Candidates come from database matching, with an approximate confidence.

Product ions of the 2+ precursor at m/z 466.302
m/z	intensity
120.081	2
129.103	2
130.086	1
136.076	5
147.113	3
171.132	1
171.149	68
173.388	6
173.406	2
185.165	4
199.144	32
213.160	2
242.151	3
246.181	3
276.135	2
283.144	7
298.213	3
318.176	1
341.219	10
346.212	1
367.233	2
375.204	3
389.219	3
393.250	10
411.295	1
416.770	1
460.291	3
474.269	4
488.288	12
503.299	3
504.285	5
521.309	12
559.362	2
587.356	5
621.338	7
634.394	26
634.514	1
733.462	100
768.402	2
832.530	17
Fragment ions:
120.081,imm(F)
129.103,y(1)-H2O
130.086,y(1)-NH3
147.113,y(1)
171.149,a(2)
185.165,internal VI-CO
199.144,b(2)
213.160,internal VI
242.151,internal IQ
246.181,y(2)
276.135,internal QF
298.213,b(3)
341.219,internal VIQ
367.233,y(6)^2
375.204,internal QFV
389.219,internal IQF
393.250,y(3)
411.295,b(4)
416.770,y(7)^2
488.288,internal VIQF
503.299,y(4)-H2O
504.285,y(4)-NH3
521.309,y(4)
634.394,y(5)
733.462,y(6)
832.530,y(7)
Likeliest peptide: VVVIQFVK
Probability correct: 99%
Competing matches: none
PTMs: none
Molecular formula: C46H78N10O10
Explained intensity: 87%
Protein: Cob(I)yrinic acid a,c-diamide adenosyltransferase (cobO, A0A0D8FXZ1)
Residues: 35-42

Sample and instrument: The sample under study is from Ferrimicrobium acidiphilum DSM 19497. Sample details: run type: fraction series; strain: DSM 19497; material: cells; fraction: basic reverse phase fraction 02. Proteolysis: trypsin. MS/MS on Orbitrap Fusion, fragmentation by HCD.